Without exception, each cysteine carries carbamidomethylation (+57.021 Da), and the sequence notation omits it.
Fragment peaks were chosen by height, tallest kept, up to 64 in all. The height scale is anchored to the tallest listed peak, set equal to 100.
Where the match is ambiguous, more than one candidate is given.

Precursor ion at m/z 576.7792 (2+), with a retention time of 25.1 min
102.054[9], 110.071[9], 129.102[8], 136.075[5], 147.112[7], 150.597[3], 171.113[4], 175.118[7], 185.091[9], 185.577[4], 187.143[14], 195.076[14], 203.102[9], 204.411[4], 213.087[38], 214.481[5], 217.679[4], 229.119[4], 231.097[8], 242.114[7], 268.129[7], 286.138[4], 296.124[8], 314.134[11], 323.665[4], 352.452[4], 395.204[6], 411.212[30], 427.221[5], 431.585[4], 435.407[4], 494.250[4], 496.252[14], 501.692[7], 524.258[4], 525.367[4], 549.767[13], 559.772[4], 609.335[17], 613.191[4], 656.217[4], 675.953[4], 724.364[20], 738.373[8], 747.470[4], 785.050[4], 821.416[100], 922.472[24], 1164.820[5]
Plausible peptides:
1. [Acetyl]-STTPDITGYR	0.99
PTMs: acetylation on the N-terminus
Theoretical neutral mass: 1151.5459 Da
Bonds covered: 7 of 9
Protein: Fibronectin (FN1, P02751)
Position in protein: 1198-1207
Protein's organism: Homo sapiens
Stretches of unproven order: S1-T2, G8-Y9
Fragment annotation: y7 (821.416) | b2-H2O (213.087) | y7 2+ (411.212) | y8 (922.472) | y6 (724.364) | y5 (609.335) | y4 (496.252) | b3-H2O (314.134) | a1 (102.054) | a2 (203.102) | b2 (231.097) | y1 (175.118) | y3 (395.204) | immonium Y (136.075) | int(TPDI) (427.221) | int(DI) (229.119)

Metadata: Species sampled: Homo sapiens. Digestion of the proteins employed trypsin. Which fragmentation method? HCD.